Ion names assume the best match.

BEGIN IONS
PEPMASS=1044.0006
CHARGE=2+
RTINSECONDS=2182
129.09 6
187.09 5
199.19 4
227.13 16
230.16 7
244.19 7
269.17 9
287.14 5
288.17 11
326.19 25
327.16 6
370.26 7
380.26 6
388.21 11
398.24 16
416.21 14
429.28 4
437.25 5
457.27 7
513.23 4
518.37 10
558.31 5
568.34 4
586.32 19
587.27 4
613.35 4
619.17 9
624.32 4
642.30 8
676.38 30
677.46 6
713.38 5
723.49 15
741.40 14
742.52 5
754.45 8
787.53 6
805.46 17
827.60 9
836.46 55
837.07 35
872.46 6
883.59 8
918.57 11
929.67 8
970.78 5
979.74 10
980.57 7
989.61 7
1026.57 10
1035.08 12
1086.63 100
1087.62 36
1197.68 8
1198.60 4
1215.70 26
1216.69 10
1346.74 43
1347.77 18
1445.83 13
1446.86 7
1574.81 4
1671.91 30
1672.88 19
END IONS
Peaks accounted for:
518.37 → y5+
676.38 → y7+
805.46 → y8+
918.57 → y9+
989.61 → y10+
1086.63 → y11+
1215.70 → y12+
1346.74 → y13+
1445.83 → y14+
1574.81 → y15+
1671.91 → y16+
836.46 → y16++
929.67 → y18++
129.09 → b2+
230.16 → b3+
287.14 → b4+
416.21 → b5+
513.23 → b6+
642.30 → b7+
741.40 → b8+
872.46 → b9+
187.09 → y2-NH3+
787.53 → y8-H2O+
1197.68 → y12-H2O+
827.60 → y16-H2O++
269.17 → b4-H2O+
398.24 → b5-H2O+
624.32 → b7-H2O+
388.21 → a5+
713.38 → a8+
723.49 → y14++ or b8-H2O+
1035.08 → parent-H2O++
677.46 → y7+ M+1
742.52 → b8+ M+1
1087.62 → y11+ M+1
1216.69 → y12+ M+1
1347.77 → y13+ M+1
1446.86 → y14+ M+1
1672.88 → y16+ M+1
Assignment: GATGEPEVMEPALEGTGKEGK
Confidence: 99%
Mods: none
Formula: C87H143N23O34S
Intensity explained: 73%
From protein: Nucleolar protein 6 (NOL6, Q9H6R4)
Order taken from the database: G1-A2, G15-T16, G17-K21

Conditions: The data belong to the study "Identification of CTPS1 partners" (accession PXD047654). Sample organism: Homo sapiens. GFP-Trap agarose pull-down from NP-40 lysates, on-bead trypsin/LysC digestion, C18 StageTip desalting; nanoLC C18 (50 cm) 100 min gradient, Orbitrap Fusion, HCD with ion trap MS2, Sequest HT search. Sample details: strain: HEK293T; material: cells; extract: GFP-Trap immunoprecipitate, on-bead tryptic digest. The proteins had been digested by trypsin. The instrument was Orbitrap Fusion, and the fragmentation method was HCD. Low-resolution MS/MS; allow 0.5 m/z on fragment masses.